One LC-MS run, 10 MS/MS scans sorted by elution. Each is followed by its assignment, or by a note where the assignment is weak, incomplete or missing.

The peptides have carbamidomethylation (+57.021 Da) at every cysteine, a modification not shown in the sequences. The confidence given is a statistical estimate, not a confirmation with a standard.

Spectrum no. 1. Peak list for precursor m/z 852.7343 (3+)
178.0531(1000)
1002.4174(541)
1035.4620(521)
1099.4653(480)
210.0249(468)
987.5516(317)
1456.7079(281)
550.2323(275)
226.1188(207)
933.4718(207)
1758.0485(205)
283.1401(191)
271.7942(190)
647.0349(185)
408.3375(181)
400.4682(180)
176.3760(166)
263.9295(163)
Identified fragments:
1002.4174 y(8)+
1099.4653 y(9)+ +P
550.2323 y(9)++
226.1188 b(3)+ +APG
283.1401 b(4)+ +G
1456.7079 b(16)+
1035.4620 y(9)-CH4SO+
Suggested sequence: APGGPGSPVKGPGYYAPPMEGEHM(ox)R at M+1
Match confidence: 0.35
Lower-ranked matches: APGGPGSPVKGPGYYAPPM(ox)EGEHMR at M+1 (0.25)
Localization is not certain.

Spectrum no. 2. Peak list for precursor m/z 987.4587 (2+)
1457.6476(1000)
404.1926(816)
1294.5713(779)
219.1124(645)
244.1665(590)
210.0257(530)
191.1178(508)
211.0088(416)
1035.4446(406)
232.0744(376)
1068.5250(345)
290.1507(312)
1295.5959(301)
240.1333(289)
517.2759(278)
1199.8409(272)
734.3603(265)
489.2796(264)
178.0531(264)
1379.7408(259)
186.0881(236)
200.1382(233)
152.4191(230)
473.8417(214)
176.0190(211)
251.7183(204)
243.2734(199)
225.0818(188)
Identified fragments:
244.1665 y(2)+ +PK
734.3603 y(7)+
1035.4446 y(10)+ +N(deam)GE
1294.5713 y(13)+ +GTT
1457.6476 y(14)+ +Y
219.1124 b(2)+ +AF
290.1507 b(3)+ +A
404.1926 b(4)+ +N
517.2759 b(5)+ +I
191.1178 a(2)+
489.2796 a(5)+
186.0881 int. AN
Suggested sequence: AFANIYGTTN(deam)GESSSTQPK
Match confidence: 0.80

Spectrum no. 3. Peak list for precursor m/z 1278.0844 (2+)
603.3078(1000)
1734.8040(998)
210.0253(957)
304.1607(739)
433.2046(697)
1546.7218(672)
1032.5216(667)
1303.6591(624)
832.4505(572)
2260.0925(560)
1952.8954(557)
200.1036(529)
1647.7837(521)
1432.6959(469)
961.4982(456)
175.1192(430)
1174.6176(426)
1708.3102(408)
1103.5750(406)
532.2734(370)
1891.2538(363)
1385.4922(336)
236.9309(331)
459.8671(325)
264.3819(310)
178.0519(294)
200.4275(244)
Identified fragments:
175.1192 y(1)+ +R
304.1607 y(2)+ +E
433.2046 y(3)+ +E
532.2734 y(4)+ +V
603.3078 y(5)+ +A
832.4505 y(7)+ +TK
961.4982 y(8)+ +E
1032.5216 y(9)+ +A
1103.5750 y(10)+ +A
1174.6176 y(11)+ +A
1303.6591 y(12)+ +E
1432.6959 y(13)+ +E
1546.7218 y(14)+ +N
1647.7837 y(15)+ +T
1734.8040 y(16)+ +S
1952.8954 y(18)+ +SM
200.1036 b(2)+ +AQ
Suggested sequence: AQSSLDSMSTNEEAAAETKAVEER at M+1
Match confidence: 0.99

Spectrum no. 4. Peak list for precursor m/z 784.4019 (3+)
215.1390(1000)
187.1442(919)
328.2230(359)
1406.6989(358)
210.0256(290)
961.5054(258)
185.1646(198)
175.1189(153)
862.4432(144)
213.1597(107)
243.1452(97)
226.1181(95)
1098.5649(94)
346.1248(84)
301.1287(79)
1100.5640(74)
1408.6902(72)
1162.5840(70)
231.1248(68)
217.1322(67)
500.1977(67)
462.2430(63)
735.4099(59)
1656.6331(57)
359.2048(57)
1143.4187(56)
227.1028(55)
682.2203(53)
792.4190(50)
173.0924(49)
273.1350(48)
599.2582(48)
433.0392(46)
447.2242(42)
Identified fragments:
175.1189 y(1)+ +R
359.2048 y(3)+ +SP
735.4099 y(6)+ +KTF
961.5054 y(8)+ +PE
1162.5840 y(10)+ +SN
1406.6989 y(12)+ +PF
215.1390 b(2)+ +TL
328.2230 b(3)+ +L
187.1442 a(2)+
173.0924 int. TA
185.1646 int. LV-CO
213.1597 int. LV
227.1028 int. PE
346.1248 int. EDT
Suggested sequence: TLLVEDTATPFSNPEKTFSPR at M+1
Match confidence: 0.90

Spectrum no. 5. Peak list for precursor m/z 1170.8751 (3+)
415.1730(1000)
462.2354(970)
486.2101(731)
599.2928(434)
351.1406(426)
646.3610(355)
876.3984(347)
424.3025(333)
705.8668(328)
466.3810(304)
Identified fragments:
462.2354 y(3)+ +WEK
646.3610 y(5)+ +AI
415.1730 b(3)+ +YNH
486.2101 b(4)+ +A
599.2928 b(5)+ +L
876.3984 b(7)+ +NY
Suggested sequence: YNHALNYGIGEYDYNRGNYIETQDAIWEK at M+1
Match confidence: 0.60

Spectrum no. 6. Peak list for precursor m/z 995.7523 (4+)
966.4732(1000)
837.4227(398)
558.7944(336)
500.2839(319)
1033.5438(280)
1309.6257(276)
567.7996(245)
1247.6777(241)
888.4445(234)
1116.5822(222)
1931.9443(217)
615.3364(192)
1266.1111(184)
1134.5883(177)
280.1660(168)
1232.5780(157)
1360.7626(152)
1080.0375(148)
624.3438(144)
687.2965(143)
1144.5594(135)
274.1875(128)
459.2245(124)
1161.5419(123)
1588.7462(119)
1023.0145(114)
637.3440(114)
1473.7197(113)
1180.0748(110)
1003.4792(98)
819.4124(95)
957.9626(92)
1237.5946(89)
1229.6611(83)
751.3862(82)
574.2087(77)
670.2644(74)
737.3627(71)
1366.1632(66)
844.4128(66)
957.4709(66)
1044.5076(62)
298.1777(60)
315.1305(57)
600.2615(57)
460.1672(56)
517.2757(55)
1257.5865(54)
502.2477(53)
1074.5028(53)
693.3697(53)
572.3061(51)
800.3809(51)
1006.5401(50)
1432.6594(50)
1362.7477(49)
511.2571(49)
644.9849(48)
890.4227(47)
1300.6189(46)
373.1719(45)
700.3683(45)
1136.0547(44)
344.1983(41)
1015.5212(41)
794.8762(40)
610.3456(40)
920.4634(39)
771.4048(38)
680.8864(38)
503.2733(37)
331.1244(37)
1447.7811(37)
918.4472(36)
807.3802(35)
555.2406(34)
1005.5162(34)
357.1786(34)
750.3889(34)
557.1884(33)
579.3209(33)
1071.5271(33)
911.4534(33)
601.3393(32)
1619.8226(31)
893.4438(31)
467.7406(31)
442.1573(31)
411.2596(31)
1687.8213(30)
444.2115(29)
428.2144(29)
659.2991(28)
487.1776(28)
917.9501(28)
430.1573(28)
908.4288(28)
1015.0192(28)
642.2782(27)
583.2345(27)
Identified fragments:
274.1875 y(2)+ +VR
500.2839 y(4)+ +PE
637.3440 y(5)+ +H
751.3862 y(6)+ +N
888.4445 y(7)+ +H
1003.4792 y(8)+ +D
1074.5028 y(9)+ +A
1161.5419 y(10)+ +S
1232.5780 y(11)+ +A
1473.7197 y(13)+ +LQ
737.3627 y(13)++
1588.7462 y(14)+ +D
794.8762 y(14)++
1687.8213 y(15)+ +V
844.4128 y(15)++
917.9501 y(16)++ +F
1931.9443 y(17)+ +P
966.4732 y(17)++
1023.0145 y(18)++ +I
1080.0375 y(19)++ +N
1144.5594 y(20)++ +E
1180.0748 y(21)++ +A
1237.5946 y(22)++ +D
1266.1111 y(23)++ +G
1309.6257 y(24)++ +S
1366.1632 y(25)++ +L
1015.5212 y(28)+++ +VTL
579.3209 b(5)+
693.3697 b(6)+ +N
750.3889 b(7)+ +G
837.4227 b(8)+ +S
467.7406 b(9)++ +P
1033.5438 b(10)+ +V
517.2757 b(10)++
1134.5883 b(11)+ +T
567.7996 b(11)++
1247.6777 b(12)+ +L
624.3438 b(12)++
1360.7626 b(13)+ +L
680.8864 b(13)++
1447.7811 b(14)+ +S
1619.8226 b(16)+ +GD
957.4709 y(17)-H2O++
957.9626 y(17)-NH3++
1071.5271 y(19)-NH3++
1136.0547 y(20)-NH3++
1257.5865 y(23)-NH3++
1300.6189 y(24)-H2O++
819.4124 b(8)-H2O+
459.2245 b(9)-NH3++
1116.5822 b(11)-H2O+
558.7944 b(11)-H2O++
1229.6611 b(12)-H2O+
615.3364 b(12)-H2O++
1015.0192 b(20)-H2O++
280.1660 int. PVT-H2O
298.1777 int. PVT
315.1305 int. AEN
331.1244 int. SGDA
344.1983 int. PFV
357.1786 int. ENI
373.1719 int. LSGD
411.2596 int. PVTL
428.2144 int. AENI
430.1573 int. DAEN
572.3061 int. PFVDL
700.3683 int. PFVDLQ
918.4472 y(16)++ M+1
Suggested sequence: LLQSHNGSPVTLLSGDAENIPFVDLQASADHNHPEVR at M+2
Match confidence: 0.99

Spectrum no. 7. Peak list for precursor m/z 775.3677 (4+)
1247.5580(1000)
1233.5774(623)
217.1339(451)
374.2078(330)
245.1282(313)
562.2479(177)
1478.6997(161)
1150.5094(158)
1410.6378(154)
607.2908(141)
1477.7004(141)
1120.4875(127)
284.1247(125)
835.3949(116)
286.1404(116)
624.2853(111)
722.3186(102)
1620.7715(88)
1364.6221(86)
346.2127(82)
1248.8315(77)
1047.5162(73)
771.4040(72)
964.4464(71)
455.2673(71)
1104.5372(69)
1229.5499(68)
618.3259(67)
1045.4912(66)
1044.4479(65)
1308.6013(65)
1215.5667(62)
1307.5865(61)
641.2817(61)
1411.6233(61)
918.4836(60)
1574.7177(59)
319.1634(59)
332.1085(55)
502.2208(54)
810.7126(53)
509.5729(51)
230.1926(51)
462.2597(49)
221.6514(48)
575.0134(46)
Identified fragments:
319.1634 y(3)+ +DGK
607.2908 y(5)+ +CK
722.3186 y(6)+ +D
835.3949 y(7)+ +L
964.4464 y(8)+ +E
1150.5094 y(10)+ +GE
1247.5580 y(11)+ +P
624.2853 y(11)++
1410.6378 y(12)+ +Y
1620.7715 y(14)+ +PL
286.1404 b(3)+ +LGD
502.2208 b(5)+ +SE
771.4040 b(7)+ +IR
918.4836 b(8)+ +F
1047.5162 b(9)+ +E
1104.5372 b(10)+ +G
1233.5774 b(11)+ +E
1477.7004 b(13)+ +PF
1229.5499 y(11)-H2O+
1215.5667 b(11)-H2O+
217.1339 int. PF-CO
245.1282 int. PF
284.1247 int. GEP
332.1085 int. DSE
374.2078 int. PLY
455.2673 int. PFPL
641.2817 int. PGEELD
1478.6997 b(13)+ M+1
Suggested sequence: LGDSEIRFEGEPFPLYPGEELDCKDGK at M+1
Match confidence: 0.99

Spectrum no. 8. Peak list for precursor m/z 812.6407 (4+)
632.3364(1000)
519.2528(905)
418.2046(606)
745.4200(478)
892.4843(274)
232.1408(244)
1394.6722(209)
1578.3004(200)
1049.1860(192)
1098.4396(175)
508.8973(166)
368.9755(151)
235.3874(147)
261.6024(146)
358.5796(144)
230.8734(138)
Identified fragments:
232.1408 y(2)+ +GR
418.2046 y(4)+ +GE
519.2528 y(5)+ +T
632.3364 y(6)+ +I
745.4200 y(7)+ +I
892.4843 y(8)+ +F
1394.6722 y(13)+
Suggested sequence: AVSESIMENLEKYDKDPSCSAFIITGEGR at M+1
Match confidence: 0.90

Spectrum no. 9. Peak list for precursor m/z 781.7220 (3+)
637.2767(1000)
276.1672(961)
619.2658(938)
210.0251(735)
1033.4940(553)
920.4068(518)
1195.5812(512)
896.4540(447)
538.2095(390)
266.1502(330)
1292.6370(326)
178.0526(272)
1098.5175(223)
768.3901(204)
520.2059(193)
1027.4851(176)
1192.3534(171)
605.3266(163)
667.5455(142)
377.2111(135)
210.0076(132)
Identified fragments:
276.1672 y(2)+ +TR
605.3266 y(5)+ +TLD
768.3901 y(6)+ +Y
896.4540 y(8)+ +GA
1027.4851 y(9)+ +M
1098.5175 y(10)+ +A
1195.5812 y(11)+ +P
1292.6370 y(12)+ +P
266.1502 int. PPA
Suggested sequence: CGLHSVPWLPPAMGAYTLDTR at M+1
Match confidence: 0.90

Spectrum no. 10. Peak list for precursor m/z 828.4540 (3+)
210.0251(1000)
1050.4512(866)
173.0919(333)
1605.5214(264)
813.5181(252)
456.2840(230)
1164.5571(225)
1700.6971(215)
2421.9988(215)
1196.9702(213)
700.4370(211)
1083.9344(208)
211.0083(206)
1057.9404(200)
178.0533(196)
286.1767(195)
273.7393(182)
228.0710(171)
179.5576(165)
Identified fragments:
1050.4512 y(9)+
173.0919 b(2)+ +TA
286.1767 b(3)+ +L
456.2840 b(5)+ +AV
Suggested sequence: TALAVGVPAGLLALALPEESTCTAR at M+2
Match confidence: 0.60

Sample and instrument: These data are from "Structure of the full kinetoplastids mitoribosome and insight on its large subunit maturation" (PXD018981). Species in the dataset: Leishmania tarentolae and Trypanosoma cruzi cruzi. Digestion protease: trypsin. MS2 spectra: HCD, acquired on Q Exactive.